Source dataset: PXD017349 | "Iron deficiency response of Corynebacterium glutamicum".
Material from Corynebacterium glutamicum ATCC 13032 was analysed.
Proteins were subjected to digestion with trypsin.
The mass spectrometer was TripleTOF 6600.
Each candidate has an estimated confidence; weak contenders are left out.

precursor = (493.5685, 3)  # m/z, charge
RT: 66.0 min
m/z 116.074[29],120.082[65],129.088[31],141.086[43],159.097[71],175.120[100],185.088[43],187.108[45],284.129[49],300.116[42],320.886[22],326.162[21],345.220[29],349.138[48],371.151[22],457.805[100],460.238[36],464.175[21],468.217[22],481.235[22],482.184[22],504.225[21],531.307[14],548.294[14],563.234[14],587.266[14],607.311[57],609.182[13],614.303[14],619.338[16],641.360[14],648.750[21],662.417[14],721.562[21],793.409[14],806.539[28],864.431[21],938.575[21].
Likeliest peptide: EATTDPAWFDVAR
Estimated probability: 90%
Mods: none
Elemental formula: C66H95N17O22
Monoisotopic mass: 1477.6838 Da
Mass error: -0.1 ppm
Bonds covered: 5 of 12
Source protein: Exonuclease III (Cgl0671, Q8NSK0)
Residues whose order the peaks leave open: E1-P6, F9-D10, V11-A12
Peak annotations: 120.08 = immonium F, 175.12 = y1, 284.13 = b3-H2O, 345.22 = y3, 607.31 = y5, 793.41 = y6, 864.43 = y7